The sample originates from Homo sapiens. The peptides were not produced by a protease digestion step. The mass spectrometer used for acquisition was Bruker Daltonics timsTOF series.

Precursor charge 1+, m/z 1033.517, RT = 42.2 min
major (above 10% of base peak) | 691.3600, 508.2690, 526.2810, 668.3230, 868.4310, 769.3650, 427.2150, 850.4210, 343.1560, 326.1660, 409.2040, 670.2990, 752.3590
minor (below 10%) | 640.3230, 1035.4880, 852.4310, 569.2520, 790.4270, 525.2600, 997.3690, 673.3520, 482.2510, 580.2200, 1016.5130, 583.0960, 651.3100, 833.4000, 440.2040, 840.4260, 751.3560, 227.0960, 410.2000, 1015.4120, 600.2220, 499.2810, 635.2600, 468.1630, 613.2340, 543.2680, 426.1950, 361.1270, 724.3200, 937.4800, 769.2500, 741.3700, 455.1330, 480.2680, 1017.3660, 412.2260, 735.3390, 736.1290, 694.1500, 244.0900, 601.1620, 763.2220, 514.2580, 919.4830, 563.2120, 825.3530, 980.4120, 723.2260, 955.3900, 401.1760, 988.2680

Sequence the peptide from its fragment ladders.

The neutral mass calculated from the precursor m/z 1033.517 and charge 1+ is 1032.510 Da.

b series, reading in from the N-terminus, initial value a proton (1.007):
b2 244.0900: +243.0827 = possibly D + Q, or E + N, or G + W (order not shown)
b3 343.1560: +99.0660 = V
b4 440.2040: +97.0480 = P
b5 569.2520: +129.0480 = E
b6 668.3230: +99.0710 = V
b7 769.3650: +101.0420 = T
b8 868.4310: +99.0660 = V
From the final b ion to the whole peptide (MH+ minus water): 147.08 = F

Combined: {243.0827}VPEVTVF. These steps give only the mass of each gap.

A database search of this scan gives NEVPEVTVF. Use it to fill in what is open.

243.0827 Da is NE, whose residues add up to 243.086.
Peptide mass: 1032.513 Da (calculated).

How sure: 99%
Interpreted peaks: 691.3600 y6; 526.2810 PEVTV internal; 668.3230 b6; 868.4310 b8; 769.3650 b7; 427.2150 PEVT internal; 850.4210 b8-H2O; 343.1560 b3; 326.1660 EVP internal; 640.3230 a6; 569.2520 b5; 790.4270 y7; 673.3520 y6-H2O; 440.2040 b4; 840.4260 a8; 751.3560 b7-H2O; 227.0960 PE internal; 741.3700 a7; 244.0900 b2